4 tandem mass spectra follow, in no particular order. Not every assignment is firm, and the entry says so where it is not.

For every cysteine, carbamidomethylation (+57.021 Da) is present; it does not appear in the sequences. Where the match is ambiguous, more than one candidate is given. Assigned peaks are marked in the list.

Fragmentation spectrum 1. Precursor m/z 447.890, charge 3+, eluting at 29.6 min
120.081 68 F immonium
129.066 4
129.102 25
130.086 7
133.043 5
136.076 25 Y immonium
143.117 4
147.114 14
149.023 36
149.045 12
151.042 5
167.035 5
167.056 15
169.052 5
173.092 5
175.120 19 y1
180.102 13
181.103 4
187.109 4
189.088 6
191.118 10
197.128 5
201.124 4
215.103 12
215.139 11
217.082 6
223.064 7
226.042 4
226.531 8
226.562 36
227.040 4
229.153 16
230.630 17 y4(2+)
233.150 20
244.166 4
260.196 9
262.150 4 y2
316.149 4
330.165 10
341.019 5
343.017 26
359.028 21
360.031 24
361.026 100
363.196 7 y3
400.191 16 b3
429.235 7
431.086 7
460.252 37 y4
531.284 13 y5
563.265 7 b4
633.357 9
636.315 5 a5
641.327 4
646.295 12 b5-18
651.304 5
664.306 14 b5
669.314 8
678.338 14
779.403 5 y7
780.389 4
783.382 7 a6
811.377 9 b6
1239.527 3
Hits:
1. RQDYTFAPTSR (confident, 99%)
Calculated monoisotopic mass: 1340.6473 Da
Protein: TldD/PmbA family protein (CBS1_07075, A0ABX5QSL0)
Neutral mass: 1340.648 Da

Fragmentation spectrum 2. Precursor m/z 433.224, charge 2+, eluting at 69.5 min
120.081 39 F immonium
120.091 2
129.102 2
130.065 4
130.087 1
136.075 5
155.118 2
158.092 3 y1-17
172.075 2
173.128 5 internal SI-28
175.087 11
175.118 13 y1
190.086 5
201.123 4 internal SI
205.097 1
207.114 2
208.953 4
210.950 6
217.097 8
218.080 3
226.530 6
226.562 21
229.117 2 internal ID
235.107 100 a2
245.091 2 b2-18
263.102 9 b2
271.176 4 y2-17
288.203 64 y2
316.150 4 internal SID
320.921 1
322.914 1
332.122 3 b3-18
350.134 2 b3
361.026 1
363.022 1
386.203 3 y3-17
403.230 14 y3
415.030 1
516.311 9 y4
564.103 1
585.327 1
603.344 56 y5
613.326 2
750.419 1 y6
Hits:
1. DFSIDLR (tentative, 50%)
2. DFSIDIR (tentative, 50%)
Neutral mass: 864.433 Da

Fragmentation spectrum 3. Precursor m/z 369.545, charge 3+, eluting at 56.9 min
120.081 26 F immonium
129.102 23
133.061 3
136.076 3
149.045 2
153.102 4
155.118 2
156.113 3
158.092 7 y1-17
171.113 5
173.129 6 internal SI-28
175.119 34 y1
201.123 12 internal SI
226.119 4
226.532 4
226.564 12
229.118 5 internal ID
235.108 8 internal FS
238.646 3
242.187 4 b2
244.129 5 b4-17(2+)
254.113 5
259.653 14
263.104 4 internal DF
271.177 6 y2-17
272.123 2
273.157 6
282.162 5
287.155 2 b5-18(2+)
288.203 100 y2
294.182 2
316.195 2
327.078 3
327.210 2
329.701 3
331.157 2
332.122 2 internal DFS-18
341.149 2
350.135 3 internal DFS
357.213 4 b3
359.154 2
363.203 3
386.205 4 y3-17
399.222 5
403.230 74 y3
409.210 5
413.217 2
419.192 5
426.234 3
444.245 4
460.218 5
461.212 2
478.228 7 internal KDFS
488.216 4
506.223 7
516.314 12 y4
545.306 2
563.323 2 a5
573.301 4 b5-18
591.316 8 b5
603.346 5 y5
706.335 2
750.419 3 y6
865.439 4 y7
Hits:
1. LKDFSIDLR (confident, 98%)
Calculated monoisotopic mass: 1105.6132 Da
Protein: TldD/PmbA family protein (CBS1_07075, A0ABX5QSL0)
Neutral mass: 1105.613 Da

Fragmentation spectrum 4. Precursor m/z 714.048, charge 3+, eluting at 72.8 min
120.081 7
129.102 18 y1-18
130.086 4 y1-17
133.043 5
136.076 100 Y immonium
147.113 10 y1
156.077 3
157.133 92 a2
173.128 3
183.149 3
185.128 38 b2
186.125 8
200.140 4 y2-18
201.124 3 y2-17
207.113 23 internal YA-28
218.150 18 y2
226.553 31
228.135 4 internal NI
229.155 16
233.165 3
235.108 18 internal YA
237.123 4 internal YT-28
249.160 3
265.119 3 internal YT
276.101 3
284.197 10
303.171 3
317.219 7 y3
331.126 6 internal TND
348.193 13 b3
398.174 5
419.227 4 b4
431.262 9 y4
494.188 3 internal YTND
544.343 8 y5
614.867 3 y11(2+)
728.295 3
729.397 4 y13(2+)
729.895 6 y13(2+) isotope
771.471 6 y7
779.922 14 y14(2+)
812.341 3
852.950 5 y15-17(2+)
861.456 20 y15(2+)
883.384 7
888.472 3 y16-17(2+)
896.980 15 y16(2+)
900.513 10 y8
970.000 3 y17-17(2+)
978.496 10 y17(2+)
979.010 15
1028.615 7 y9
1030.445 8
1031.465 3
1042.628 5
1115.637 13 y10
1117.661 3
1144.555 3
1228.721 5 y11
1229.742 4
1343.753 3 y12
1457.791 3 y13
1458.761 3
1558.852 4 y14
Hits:
1. AIYAYTNDLSKENILNVAK (confident, 99%)
Calculated monoisotopic mass: 2139.1212 Da
Protein: TldD/PmbA family protein (CBS1_07075, A0ABX5QSL0)
Neutral mass: 2139.122 Da

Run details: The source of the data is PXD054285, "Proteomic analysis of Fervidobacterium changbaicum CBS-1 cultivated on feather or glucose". The biological material was derived from Fervidobacterium changbaicum. Comparative shotgun proteomics of the thermophilic bacterium Fervidobacterium changbaicum CBS-1 grown anaerobically on chicken feather or glucose as sole carbon source. Cellular proteome and exoproteome were analysed to find enzymes involved in feather keratin degradation. Recorded for this sample: strain: CBS-1; genome: CP026721. Peptides were generated by digestion with trypsin. For these measurements the instrument was Orbitrap Exploris 480.